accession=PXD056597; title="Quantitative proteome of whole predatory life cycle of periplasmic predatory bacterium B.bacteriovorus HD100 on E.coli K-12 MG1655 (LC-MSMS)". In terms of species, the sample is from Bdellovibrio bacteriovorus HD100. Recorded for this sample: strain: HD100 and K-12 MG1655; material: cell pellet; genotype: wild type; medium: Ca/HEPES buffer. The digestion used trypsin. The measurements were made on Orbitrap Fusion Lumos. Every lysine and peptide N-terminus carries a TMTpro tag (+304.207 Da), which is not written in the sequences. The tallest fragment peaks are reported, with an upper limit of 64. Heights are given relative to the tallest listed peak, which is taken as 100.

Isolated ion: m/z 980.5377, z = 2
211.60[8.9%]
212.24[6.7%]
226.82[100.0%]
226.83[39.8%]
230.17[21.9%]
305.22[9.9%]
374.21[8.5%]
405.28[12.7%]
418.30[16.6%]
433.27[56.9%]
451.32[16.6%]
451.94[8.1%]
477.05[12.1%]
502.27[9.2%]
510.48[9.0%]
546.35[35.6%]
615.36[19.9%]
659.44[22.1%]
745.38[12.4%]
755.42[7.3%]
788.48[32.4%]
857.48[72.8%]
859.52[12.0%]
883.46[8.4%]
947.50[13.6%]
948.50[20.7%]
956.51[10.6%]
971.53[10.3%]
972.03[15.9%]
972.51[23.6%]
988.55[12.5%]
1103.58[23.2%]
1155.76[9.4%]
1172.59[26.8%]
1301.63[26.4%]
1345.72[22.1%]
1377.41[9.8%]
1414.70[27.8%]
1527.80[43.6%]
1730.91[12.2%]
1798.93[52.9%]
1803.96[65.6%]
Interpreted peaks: 374.21: y3 +AQR | 502.27: y4 +Q | 615.36: y5 +I | 857.48: y7 +LE | 972.51: y8 +D | 1172.59: y10 +AE | 1301.63: y11 +E | 1414.70: y12 +L | 1527.80: y13 +L | 433.27: b1 +Q | 546.35: b2 +L | 659.44: b3 +L | 788.48: b4 +E | 859.52: b5 +A | 988.55: b6 +E | 1103.58: b7 +D | 1345.72: b9 +LE | 405.28: a1 | 971.53: p-H2O^2 | 972.03: p-NH3^2 | 305.22: intact tag
Sequence: QLLEAEDLEIQAQR
Assignment confidence: high
Mods: only the fixed ones
Calculated mass: 1959.0598 Da
Matched intensity: 53%
Cleavages seen: 10 of 13
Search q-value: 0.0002
From protein: Outer membrane efflux protein (tolC, Q6MP65)
Protein's organism: Bdellovibrio bacteriovorus
Measured neutral mass: 1959.061 Da